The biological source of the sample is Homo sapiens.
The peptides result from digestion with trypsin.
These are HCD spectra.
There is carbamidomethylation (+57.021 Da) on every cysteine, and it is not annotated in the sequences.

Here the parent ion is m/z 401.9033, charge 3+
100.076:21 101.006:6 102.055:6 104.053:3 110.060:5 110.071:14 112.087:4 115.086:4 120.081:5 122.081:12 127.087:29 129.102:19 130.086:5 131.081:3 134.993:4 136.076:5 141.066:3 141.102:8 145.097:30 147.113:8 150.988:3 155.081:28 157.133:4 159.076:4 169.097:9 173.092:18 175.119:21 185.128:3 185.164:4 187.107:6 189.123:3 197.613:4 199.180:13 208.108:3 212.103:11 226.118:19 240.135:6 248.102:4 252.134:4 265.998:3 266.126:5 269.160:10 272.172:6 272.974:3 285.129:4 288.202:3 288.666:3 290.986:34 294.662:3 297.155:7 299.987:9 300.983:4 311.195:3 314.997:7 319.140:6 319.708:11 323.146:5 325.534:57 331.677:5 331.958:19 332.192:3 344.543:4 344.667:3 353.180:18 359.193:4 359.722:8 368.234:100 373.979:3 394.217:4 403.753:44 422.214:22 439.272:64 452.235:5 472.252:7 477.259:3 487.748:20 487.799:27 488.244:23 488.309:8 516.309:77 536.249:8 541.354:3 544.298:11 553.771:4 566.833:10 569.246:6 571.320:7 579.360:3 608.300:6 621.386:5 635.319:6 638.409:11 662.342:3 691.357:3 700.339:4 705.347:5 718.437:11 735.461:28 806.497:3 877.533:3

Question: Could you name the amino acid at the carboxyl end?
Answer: R (arginine).

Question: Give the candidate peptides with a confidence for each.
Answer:
1. ATGPAAPPPRLR, probability 99%

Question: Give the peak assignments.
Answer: 175.119 (y1), 288.202 (y2), 541.354 (y4), 638.409 (y5), 319.708 (y5^2), 735.461 (y6), 368.234 (y6^2), 806.497 (y7), 403.753 (y7^2), 877.533 (y8), 439.272 (y8^2), 487.799 (y9^2), 325.534 (y9^3), 516.309 (y10^2), 344.543 (y10^3), 566.833 (y11^2), 173.092 (b2), 621.386 (y5-NH3), 311.195 (y5-NH3^2), 718.437 (y6-NH3), 359.722 (y6-NH3^2), 155.081 (b2-H2O), 212.103 (b3-H2O), 145.097 (a2), 131.081 (internal TG-CO), 141.066 (internal TG-H2O), 141.102 (internal PA-CO), 159.076 (internal TG), 169.097 (internal PA), 226.118 (internal GPA), 240.135 (internal PAA), 297.155 (internal GPAA), 112.087 (immonium R-NH3)